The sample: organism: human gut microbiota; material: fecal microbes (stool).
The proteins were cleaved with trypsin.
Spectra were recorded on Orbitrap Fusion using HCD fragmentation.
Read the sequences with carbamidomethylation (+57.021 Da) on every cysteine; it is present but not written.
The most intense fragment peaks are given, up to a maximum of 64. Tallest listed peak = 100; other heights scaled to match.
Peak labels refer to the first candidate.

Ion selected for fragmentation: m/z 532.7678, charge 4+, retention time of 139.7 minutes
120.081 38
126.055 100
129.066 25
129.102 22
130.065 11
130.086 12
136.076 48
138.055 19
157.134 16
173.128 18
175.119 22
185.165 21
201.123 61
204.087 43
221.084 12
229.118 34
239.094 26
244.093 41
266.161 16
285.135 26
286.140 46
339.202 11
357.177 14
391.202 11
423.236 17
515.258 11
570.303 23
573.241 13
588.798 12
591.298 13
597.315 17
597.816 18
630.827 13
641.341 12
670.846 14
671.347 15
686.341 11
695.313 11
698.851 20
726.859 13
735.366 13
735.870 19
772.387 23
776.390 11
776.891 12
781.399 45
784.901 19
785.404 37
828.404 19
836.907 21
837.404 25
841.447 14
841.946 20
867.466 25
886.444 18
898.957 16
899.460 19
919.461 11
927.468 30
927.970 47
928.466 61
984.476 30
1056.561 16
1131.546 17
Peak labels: no assignments
Suggested sequence: unknown